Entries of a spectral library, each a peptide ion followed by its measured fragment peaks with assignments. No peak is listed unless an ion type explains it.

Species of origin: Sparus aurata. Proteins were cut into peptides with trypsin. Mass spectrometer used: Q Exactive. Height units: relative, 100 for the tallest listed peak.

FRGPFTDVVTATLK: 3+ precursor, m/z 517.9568
120.081: 33% "imm F"
129.102: 31% "y1-H2O"
130.086: 16% "y1-NH3"
145.097: 9% "TA-CO internal"
147.113: 28% "y1"
155.081: 9% "GP internal"
173.092: 7% "TA internal"
201.123: 16% "VT internal"
249.122: 7% "FT internal"
256.128: 7% "TAT-H2O internal"
260.197: 16% "y2"
274.139: 12% "TAT internal"
287.149: 11% "b2-NH3"
304.177: 10% "b2"
353.686: 6% "b6 2+"
361.244: 18% "y3"
432.281: 9% "y4"
515.319: 9% "y5-H2O"
533.329: 44% "y5"
577.325: 14% "a5"
605.316: 18% "b5"
632.397: 44% "y6"
803.381: 13% "b7-H2O"
821.393: 100% "b7"
846.487: 8% "y8"
920.461: 14% "b8"
Confidence: 0.99

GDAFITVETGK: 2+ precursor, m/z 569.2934
84.045: 22% "imm E-H2O"
84.081: 28% "imm K-NH3"
86.097: 98% "imm L/I"
120.081: 100% "imm F"
129.102: 12% "y1-H2O"
130.086: 13% "y1-NH3"
147.113: 34% "y1"
173.055: 15% "b2"
173.128: 10% "TV-CO internal"
186.123: 9% "y2-H2O"
201.122: 26% "TV internal"
204.134: 15% "y2"
216.098: 18% "a3"
244.092: 41% "b3"
305.181: 27% "y3"
434.222: 25% "y4"
634.341: 46% "y6"
747.420: 33% "y7"
Confidence: 0.99